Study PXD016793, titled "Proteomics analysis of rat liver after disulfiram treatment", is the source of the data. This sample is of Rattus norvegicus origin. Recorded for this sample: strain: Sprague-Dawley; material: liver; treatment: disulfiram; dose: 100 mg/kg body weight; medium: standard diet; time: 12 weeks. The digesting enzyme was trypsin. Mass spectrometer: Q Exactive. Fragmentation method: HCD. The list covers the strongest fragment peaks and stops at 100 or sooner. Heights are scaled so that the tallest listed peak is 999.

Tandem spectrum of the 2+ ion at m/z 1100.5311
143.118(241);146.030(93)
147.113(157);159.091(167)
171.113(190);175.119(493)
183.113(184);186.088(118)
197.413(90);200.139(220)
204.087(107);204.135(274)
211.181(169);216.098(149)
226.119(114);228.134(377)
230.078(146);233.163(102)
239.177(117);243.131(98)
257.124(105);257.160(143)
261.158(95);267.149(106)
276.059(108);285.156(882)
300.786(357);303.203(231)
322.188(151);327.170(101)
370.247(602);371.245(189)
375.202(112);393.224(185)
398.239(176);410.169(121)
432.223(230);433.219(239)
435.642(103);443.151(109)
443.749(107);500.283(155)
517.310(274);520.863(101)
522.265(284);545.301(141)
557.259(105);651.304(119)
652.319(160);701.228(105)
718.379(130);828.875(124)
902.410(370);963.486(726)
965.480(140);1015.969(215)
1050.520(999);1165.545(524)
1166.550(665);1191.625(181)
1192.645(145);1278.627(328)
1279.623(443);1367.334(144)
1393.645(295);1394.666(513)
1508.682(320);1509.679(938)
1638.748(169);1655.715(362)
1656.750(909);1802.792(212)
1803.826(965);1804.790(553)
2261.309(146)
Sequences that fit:
1) GIGGIFFDDLDSPSKEEAFR (confidence 0.99)
Modified residues: none | Calculated mass: 2199.0484 Da | Mass error: -0.3 ppm | Share of listed intensity explained: 46% | Cleavages seen: 16 of 19 | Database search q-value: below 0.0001 | Protein: Oxygen-dependent coproporphyrinogen-III oxidase, mitochondrial (Cpox, Q3B7D0) | Position in protein: 322-341 | Observed mass: 2199.048 Da
Annotated peaks: 175.119 [y1], 322.188 [y2], 393.224 [y3], 522.265 [y4], 651.304 [y5], 963.486 [y8], 1050.520 [y9], 1165.545 [y10], 1278.627 [y11], 1393.645 [y12], 1508.682 [y13], 171.113 [b2], 228.134 [b3], 285.156 [b4], 398.239 [b5], 545.301 [b6], 267.149 [b4-H2O], 143.118 [a2], 200.139 [a3], 257.160 [a4], 370.247 [a5], 517.310 [a6], 375.202 [internal-GGIF], 410.169 [internal-FFD], 1166.550 [y10 isotope], 1279.623 [y11 isotope]